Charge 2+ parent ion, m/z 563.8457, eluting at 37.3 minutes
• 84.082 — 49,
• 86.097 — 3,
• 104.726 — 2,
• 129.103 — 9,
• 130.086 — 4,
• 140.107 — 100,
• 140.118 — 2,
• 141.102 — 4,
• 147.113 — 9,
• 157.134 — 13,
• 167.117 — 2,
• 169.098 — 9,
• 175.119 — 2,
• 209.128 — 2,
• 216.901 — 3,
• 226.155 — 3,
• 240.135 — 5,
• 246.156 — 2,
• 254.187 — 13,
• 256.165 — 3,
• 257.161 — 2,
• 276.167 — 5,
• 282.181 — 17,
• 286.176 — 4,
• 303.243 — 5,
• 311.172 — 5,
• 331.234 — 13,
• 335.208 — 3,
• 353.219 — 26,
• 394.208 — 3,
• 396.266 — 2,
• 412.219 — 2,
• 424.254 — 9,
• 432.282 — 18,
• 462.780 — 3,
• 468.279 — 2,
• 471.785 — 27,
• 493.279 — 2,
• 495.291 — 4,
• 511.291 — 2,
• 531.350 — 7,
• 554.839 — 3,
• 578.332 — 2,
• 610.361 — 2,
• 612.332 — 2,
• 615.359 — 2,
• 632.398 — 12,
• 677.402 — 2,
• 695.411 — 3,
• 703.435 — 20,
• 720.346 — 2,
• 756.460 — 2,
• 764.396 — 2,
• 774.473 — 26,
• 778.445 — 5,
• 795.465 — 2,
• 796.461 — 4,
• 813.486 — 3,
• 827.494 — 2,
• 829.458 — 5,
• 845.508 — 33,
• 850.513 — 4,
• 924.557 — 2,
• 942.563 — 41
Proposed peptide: APLAAPFKRR
Confidence: 0.99
Elemental formula: C52H87N17O11
Error: -0.2 ppm
Backbone bonds with an ion: 5 of 9
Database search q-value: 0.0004
Protein match: DNA excision repair protein ERCC-6-like 2 (ERCC6L2, Q5T890)
Neutral mass: 1125.677 Da
Order not fixed by the main ion series: A1-P2, P6-R9
Peaks accounted for: {"imm K-NH3": 84.082, "imm L/I": 86.097, "a2+": 141.102, "b2+": 169.098, "y1+": 175.119, "AAP internal": 240.135, "a3+": 254.187, "LAA internal": 256.165, "b3+": 282.181, "b4-H2O+": 335.208, "b4+": 353.219, "b5+": 424.254, "b9-NH3++": 468.279, "p-H2O++": 554.839, "y5+": 703.435, "y6+": 774.473, "y7+": 845.508}

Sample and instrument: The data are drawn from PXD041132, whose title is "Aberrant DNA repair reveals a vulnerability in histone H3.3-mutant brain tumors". This sample is of Homo sapiens origin. The sample: strain: U2OS; material: cells (histone gel bands from total extract). Protein cleavage by trypsin. The mass spectrometer used was Q Exactive HF, with HCD as the fragmentation method.